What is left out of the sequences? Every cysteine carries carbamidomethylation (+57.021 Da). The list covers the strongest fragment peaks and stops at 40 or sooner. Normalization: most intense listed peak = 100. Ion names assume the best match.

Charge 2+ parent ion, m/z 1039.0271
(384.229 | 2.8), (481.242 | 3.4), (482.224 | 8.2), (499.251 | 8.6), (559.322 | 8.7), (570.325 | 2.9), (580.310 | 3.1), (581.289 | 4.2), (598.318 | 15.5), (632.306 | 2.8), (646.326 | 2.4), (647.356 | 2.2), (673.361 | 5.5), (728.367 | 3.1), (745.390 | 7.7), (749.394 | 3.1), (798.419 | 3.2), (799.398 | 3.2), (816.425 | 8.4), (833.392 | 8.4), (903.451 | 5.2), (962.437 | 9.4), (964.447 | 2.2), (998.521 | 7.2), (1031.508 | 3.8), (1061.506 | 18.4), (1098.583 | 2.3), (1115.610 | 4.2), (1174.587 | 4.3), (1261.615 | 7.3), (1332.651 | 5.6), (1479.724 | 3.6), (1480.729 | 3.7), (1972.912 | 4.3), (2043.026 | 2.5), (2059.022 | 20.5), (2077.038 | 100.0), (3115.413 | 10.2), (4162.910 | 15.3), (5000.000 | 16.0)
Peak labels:
  559.32 y5
  673.36 y6 +N
  833.39 y7 +C
  962.44 y8 +E
  1061.51 y9 +V
  1174.59 y10 +I
  1261.62 y11 +S
  1332.65 y12 +A
  1479.72 y13 +F
  384.23 b4
  499.25 b5 +D
  598.32 b6 +V
  745.39 b7 +F
  816.43 b8 +A
  903.45 b9 +S
  1115.61 b11 +IV
  481.24 b5-18
  482.22 b5-17
  580.31 b6-18
  581.29 b6-17
  728.37 b7-17
  798.42 b8-18
  799.40 b8-17
  998.52 b10-18
  1098.58 b11-17
  570.33 a6
  2077.04 p
  1480.73 y13 isotope
Plausible peptides:
1) QAALDVFASIVECNPSTVR (confidence 99%)
Modified residues: only the fixed ones
Formula: C89H145N25O30S
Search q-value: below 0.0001
Precursor neutral mass: 2076.040 Da
Order not fixed by the main ion series: Q1-L4, P15-R19

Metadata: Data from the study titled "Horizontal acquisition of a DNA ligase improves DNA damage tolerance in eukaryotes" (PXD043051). The sample material stems from Adineta vaga. Recorded for this sample: material: whole animal soluble protein extract. Proteins were proteolysed with trypsin. The measurements were made on timsTOF Pro.